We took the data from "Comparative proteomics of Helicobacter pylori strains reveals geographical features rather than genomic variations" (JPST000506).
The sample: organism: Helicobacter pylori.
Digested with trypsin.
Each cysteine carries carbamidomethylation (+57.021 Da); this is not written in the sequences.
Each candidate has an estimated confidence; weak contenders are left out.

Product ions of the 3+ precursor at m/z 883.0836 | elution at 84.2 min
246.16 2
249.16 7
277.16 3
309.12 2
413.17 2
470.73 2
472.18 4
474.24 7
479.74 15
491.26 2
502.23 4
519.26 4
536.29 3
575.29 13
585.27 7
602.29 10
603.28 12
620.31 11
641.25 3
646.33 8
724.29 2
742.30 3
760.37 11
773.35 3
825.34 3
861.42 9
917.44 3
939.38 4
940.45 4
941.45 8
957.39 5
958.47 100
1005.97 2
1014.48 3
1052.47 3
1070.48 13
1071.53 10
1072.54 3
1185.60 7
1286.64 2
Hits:
* YLGNATPAEN[+0.9840]GGNTTNLPTNATNNAR - 80%
* YLGNATPAENGGN[+0.9840]TTNLPTNATNNAR - 15%
The site of the modification is ambiguous.
Protein: Vacuolating cytotoxin autotransporter (vacA, A0A286P1E1) | Species: Helicobacter pylori
What each peak is, taking the likeliest candidate:
* 246.16 = y2
* 249.16 = a2
* 277.16 = b2
* 413.17 = internal PAEN[+0.9840]
* 470.73 = y9-H2O++
* 474.24 = y4
* 479.74 = y9++
* 491.26 = a5
* 502.23 = b5-NH3
* 519.26 = b5
* 536.29 = y10++
* 575.29 = y5
* 602.29 = b6-H2O
* 603.28 = b6-NH3
* 620.31 = b6
* 646.33 = y6
* 760.37 = y7
* 861.42 = y8
* 917.44 = b9
* 941.45 = y9-NH3
* 958.47 = y9
* 1014.48 = y20++
* 1185.60 = y11
* 1286.64 = y12